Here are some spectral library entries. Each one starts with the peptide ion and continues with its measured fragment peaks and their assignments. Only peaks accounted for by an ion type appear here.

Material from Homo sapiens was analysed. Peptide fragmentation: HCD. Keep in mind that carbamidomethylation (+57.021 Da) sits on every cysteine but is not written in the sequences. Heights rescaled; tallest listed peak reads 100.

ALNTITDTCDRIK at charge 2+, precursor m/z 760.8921
{129.10, 100} = y1-18
{1008.48, 84} = y8
{157.13, 49} = a2
{792.41, 46} = y6
{185.13, 35} = b2
{382.21, 29} = b4-18
{1121.57, 26} = y9
{907.42, 23} = y7
{416.30, 19} = y3
{311.17, 18} = LNT-18 internal
{400.22, 18} = b4
{299.17, 15} = b3
{990.45, 13} = b9
{329.18, 12} = LNT internal
{691.35, 7} = y5
{1222.60, 5} = y10
{133.04, 4} = C(cam) immonium
{775.38, 4} = y6-17
{147.11, 4} = y1
{130.09, 4} = y1-17
Confidence: 0.99

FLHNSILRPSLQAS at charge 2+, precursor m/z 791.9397
{110.07, 100} = H immonium
{1185.66, 93} = y11
{661.86, 54} = y12^2
{398.22, 53} = b3
{1071.62, 52} = y10
{252.11, 30} = HN internal
{120.08, 25} = F immonium
{871.50, 24} = y8
{233.16, 20} = a2
{653.35, 19} = y12-17^2
{984.59, 17} = y9
{758.42, 17} = y7
{1322.72, 16} = y12
{703.90, 15} = b12^2
{981.57, 15} = b8
{380.21, 14} = b3-18
{1168.63, 11} = y11-17
{602.31, 11} = y6
{251.15, 10} = LH internal
{652.86, 9} = y12-18^2
{512.26, 9} = b4
{202.08, 8} = NS internal
{101.07, 8} = Q immonium
{739.43, 8} = b13^2
{783.43, 8} = precursor-17^2
{599.29, 8} = b5
{287.13, 7} = y3-18
{1167.64, 7} = y11-18
{339.14, 6} = HNS internal
{712.37, 5} = b6
{581.28, 5} = b5-18
{1278.74, 5} = b11
{782.93, 5} = precursor-18^2
{106.05, 5} = y1
{718.41, 5} = y13^2
{242.15, 5} = LQ internal
{426.24, 5} = PSLQ internal
{177.09, 4} = y2
{694.37, 4} = b6-18
{639.87, 3} = b11^2
{1053.60, 3} = y10-18
Confidence: 0.99

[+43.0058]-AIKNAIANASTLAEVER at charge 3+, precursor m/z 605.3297
{603.31, 100} = y5
{904.47, 55} = y8
{716.39, 51} = y6
{817.44, 50} = y7
{532.27, 36} = y4
{175.12, 19} = y1
{403.23, 18} = y3
{186.09, 16} = NA internal
{975.51, 15} = y9
{228.13, 13} = b2
{1089.56, 10} = y10
{654.39, 9} = b6
{187.14, 9} = TL-28 internal
{725.43, 8} = b7
{411.73, 8} = b8-17^2
{455.76, 7} = b9^2
{541.31, 7} = b5
{793.93, 7} = y15^2
{1160.59, 6} = y11
{158.09, 6} = y1-17
{299.17, 6} = NAI internal
{304.16, 5} = y2
{514.27, 5} = y4-18
{185.13, 5} = AI internal
{910.52, 5} = b9
{420.24, 5} = b8^2
{427.27, 5} = IKNA internal
{215.14, 4} = TL internal
{257.12, 4} = ANA internal
{785.42, 4} = y15-17^2
{386.20, 4} = y3-17
{839.48, 3} = b8
{1080.58, 3} = b11-18
{157.13, 3} = AI-28 internal
{447.25, 3} = b9-17^2
{287.13, 3} = y2-17
{957.50, 2} = y9-18
{822.44, 2} = b8-17
Confidence: 0.98